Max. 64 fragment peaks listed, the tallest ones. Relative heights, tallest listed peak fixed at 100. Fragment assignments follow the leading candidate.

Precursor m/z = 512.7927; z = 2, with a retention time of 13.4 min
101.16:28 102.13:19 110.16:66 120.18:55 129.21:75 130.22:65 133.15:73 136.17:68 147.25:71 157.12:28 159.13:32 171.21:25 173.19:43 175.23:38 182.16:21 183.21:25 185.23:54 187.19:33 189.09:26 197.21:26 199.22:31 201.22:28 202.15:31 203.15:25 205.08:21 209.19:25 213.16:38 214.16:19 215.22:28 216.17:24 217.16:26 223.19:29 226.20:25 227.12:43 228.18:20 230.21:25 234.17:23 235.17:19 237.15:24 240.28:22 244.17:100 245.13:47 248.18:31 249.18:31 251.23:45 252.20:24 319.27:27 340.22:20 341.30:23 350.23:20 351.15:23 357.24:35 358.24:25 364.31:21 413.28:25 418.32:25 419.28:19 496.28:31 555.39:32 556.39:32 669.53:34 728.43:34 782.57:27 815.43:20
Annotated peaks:
- immonium H, 110.16
- y1-18, 129.21
- y1, 147.25
- b2-18, 226.20
- b2-17, 227.12
- y2-18, 230.21
- b2, 244.17
- y2, 248.18
- y3, 319.27
- b3-17, 340.22
- b3, 357.24
- y4, 418.32
- y5, 555.39
Match: DQLIHVATK, very high
PTMs: none; Calculated mass: 1023.5713 Da; Explained intensity: 27%; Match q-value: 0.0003; From protein: Presequence protease, mitochondrial (413657, A0A7M7H675); Organism: Apis mellifera; Measured neutral mass: 1023.571 Da; Order not fixed by the main ion series: D1-Q2

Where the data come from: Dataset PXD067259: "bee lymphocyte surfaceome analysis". This one is from Apis mellifera. The digesting enzyme was trypsin. Fragmentation by HCD; spectra measured on Orbitrap Exploris 240. MS2 resolution: low (0.5 m/z tolerance).